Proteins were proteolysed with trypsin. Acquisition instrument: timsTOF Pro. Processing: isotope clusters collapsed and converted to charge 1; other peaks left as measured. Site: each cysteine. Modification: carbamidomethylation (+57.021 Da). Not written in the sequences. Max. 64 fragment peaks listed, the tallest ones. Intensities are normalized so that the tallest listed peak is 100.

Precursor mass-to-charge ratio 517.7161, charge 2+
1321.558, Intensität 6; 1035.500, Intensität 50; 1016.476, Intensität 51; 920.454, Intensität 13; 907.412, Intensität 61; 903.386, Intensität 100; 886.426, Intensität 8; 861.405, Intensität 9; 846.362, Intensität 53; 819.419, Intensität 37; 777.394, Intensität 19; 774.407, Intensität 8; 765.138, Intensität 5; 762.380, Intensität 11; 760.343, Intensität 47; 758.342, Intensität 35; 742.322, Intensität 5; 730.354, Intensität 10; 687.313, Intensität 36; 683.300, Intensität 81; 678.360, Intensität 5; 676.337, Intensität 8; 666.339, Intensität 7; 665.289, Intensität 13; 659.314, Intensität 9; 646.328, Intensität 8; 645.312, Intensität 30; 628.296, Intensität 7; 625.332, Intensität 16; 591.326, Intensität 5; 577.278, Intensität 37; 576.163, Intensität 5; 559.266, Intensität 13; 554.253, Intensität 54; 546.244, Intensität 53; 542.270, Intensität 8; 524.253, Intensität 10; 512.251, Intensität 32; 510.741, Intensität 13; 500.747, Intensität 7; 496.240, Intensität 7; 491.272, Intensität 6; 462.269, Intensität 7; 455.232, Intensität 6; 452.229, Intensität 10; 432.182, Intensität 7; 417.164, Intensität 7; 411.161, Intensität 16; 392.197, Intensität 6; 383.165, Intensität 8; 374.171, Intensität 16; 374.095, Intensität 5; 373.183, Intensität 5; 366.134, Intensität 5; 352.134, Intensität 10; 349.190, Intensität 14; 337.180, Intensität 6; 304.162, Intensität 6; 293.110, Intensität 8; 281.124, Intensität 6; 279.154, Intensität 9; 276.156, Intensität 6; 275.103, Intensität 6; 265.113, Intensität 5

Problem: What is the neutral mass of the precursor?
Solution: The expression (m/z − 1.00728) × 2 evaluates to 1033.418 Da.

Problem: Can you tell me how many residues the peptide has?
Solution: Residue count: 8.

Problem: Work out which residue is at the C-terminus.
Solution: Arginine, written R.

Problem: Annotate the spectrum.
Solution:
mz,ion
304.162,y2
554.253,y4
683.300,y5
846.362,y6
903.386,y7
352.134,b3
373.183,y3-H2O
374.171,y3-NH3
665.289,y5-H2O

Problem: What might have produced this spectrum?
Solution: {"MGYEYSER": "99%"}

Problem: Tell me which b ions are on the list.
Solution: b3.

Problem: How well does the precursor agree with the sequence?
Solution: +0.1 ppm, based on a calculated m/z of 517.7160.

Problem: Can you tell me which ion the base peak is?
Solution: The signal at m/z 903.386 corresponds to y7, namely the last 7 residues (GYEYSER), charge 1+.

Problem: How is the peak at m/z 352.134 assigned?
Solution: It is b3 at m/z 352.134: the first 3 residues (MGY), charge 1+.